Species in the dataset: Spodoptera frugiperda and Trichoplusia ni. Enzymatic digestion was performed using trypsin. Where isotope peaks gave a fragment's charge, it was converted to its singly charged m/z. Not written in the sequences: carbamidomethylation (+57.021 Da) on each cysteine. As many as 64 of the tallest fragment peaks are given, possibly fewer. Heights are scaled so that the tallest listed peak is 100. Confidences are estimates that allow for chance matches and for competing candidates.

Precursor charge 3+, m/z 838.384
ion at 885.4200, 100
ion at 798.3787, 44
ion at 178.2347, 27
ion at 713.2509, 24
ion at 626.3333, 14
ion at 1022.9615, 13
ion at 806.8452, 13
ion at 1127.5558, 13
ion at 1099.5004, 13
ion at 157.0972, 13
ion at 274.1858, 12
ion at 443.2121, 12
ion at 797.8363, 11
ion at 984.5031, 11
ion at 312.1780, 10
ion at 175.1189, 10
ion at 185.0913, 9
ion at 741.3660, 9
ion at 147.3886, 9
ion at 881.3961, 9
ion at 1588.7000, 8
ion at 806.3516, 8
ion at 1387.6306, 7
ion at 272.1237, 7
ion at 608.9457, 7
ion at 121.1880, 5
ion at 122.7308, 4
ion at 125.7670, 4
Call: SPSPTPSVTASDASEDVSGDSQVHR
Chance of being right: 90%
Calculated monoisotopic mass: 2512.1314 Da
Intensity explained: 61%
Cleavages seen: 11 of 24
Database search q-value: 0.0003
Protein: Tudor and KH domain-containing protein homolog isoform X1 (LOC113508036, A0A7E5X0U6)
Location: 207-231
Species: Trichoplusia ni
Observed mass: 2512.130 Da
Order not fixed by the main ion series: S1-P2, P4-A10, S11-E15, S21-V23
Fragment annotation:
* 157.10 = a2
* 175.12 = y1
* 185.09 = b2
* 272.12 = b3
* 312.18 = y2
* 443.21 = y8++
* 626.33 = y5
* 741.37 = y6
* 798.38 = y7
* 885.42 = y8
* 984.50 = y9
* 1099.50 = y10
* 1588.70 = y15